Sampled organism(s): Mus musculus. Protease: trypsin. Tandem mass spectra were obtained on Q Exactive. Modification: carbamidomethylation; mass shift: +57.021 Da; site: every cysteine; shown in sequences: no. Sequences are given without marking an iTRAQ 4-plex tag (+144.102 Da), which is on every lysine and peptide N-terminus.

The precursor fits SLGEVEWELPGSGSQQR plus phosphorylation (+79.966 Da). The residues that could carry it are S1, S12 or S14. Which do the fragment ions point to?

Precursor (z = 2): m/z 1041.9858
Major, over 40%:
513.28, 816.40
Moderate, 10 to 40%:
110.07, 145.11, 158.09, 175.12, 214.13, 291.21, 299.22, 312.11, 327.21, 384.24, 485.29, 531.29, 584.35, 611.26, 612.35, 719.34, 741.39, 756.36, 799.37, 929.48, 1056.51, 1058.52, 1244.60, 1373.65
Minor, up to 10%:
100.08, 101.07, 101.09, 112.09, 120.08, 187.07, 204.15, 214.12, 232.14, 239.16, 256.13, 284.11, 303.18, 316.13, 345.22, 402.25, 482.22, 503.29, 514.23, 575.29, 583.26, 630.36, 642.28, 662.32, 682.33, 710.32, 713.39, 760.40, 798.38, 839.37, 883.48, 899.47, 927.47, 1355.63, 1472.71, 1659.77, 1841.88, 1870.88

Supporting ion data: b(4) at 611.26, y(8) at 816.40 and y(9) at 929.48. Fit: S1, not S12. Agreement with b(4) at 611.26, y(8) at 816.40 and y(9) at 929.48 is found for S1 but not for S14. S[Phospho]LGEVEWELPGSGSQQR, with S1 as the site.

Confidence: 99%
Peak annotations: [(175.12, "y(1)"), (303.18, "y(2)"), (575.29, "y(5)"), (662.32, "y(6)"), (719.34, "y(7)"), (816.40, "y(8)"), (929.48, "y(9)"), (1058.52, "y(10)"), (1244.60, "y(11)"), (1373.65, "y(12)"), (1472.71, "y(13)"), (312.11, "b(1)"), (482.22, "b(3)"), (611.26, "b(4)"), (710.32, "b(5)"), (839.37, "b(6)"), (158.09, "y(1)-NH3"), (798.38, "y(8)-H2O"), (799.37, "y(8)-NH3"), (1355.63, "y(12)-H2O"), (327.21, "b(2)-H3PO4"), (384.24, "b(3)-H3PO4"), (513.28, "b(4)-H3PO4"), (612.35, "b(5)-H3PO4"), (741.39, "b(6)-H3PO4"), (927.47, "b(7)-H3PO4"), (1056.51, "b(8)-H3PO4"), (284.11, "a(1)"), (583.26, "a(4)"), (682.33, "a(5)"), (187.07, "internal GE"), (316.13, "internal EW"), (514.23, "internal PGSGSQ"), (101.07, "Imm-Q"), (112.09, "Imm-R-NH3"), (145.11, "whole tag")]